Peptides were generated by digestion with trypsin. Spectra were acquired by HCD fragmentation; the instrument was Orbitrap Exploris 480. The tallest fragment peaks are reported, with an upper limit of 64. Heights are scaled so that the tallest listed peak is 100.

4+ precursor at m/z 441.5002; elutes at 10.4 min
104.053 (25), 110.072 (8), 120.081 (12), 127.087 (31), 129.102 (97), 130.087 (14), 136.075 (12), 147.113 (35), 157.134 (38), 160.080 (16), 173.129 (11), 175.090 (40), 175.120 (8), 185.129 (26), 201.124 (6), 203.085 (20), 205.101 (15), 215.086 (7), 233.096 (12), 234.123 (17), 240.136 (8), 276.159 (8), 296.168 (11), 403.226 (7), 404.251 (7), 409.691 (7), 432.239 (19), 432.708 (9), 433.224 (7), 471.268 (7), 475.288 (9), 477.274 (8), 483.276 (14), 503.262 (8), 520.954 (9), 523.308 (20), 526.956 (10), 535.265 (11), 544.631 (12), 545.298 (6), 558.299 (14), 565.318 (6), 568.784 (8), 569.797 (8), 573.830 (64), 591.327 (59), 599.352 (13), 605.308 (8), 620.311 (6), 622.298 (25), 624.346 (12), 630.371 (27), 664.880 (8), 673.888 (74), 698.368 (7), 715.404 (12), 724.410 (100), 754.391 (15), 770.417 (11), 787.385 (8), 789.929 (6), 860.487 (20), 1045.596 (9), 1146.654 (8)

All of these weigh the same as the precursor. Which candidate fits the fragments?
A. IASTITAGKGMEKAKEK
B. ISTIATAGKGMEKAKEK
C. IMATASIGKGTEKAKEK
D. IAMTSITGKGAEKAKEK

Option D.

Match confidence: near certain
Peaks accounted for: [(147.113, "y1 +K"), (276.159, "y2 +E"), (404.251, "y3 +K"), (475.288, "y4 +A"), (860.487, "y8"), (1045.596, "y10 +GK"), (523.308, "y10^2+"), (1146.654, "y11 +T"), (573.830, "y11^2+"), (630.371, "y12^2+ +I"), (673.888, "y13^2+ +S"), (724.410, "y14^2+ +T"), (483.276, "y14^3+"), (789.929, "y15^2+ +M"), (526.956, "y15^3+"), (185.129, "b2 +IA"), (129.102, "y1-H2O"), (130.087, "y1-NH3"), (715.404, "y6-NH3"), (565.318, "y11-NH3^2+"), (664.880, "y13-H2O^2+"), (157.134, "a2"), (173.129, "int SI-CO"), (175.090, "int AM-CO"), (201.124, "int SI"), (203.085, "int AM"), (205.101, "int MT-CO"), (215.086, "int MT-H2O"), (233.096, "int MT"), (104.053, "immonium M")]